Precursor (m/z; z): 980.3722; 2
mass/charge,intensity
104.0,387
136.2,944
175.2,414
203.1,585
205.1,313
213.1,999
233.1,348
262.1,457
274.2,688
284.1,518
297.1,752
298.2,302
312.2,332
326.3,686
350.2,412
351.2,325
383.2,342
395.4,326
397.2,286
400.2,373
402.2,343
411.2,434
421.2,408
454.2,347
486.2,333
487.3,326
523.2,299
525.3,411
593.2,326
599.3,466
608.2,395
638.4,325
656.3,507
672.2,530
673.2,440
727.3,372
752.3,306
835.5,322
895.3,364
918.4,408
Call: SDAPDLGAAGGMGGMGGM(ox)GGM(ox)M (probable)
Share of listed intensity explained: 31%
Bonds covered: 9 of 21
Precursor neutral mass: 1958.730 Da
Ion assignments:
104.0  immonium M
175.2  a2
203.1  b2
274.2  b3
297.1  y2
411.2  y4
486.2  b5
599.3  b6
656.3  b7
672.2  y7
727.3  b8

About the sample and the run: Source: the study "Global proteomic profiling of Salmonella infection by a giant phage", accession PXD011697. Sampled organism(s): Salmonella phage SPN3US. The sample: material: cells; medium: M9CA medium with glucose. Digestion enzyme: trypsin. Acquisition instrument: Orbitrap Fusion Lumos. Fragment m/z values are accurate only to about 0.5.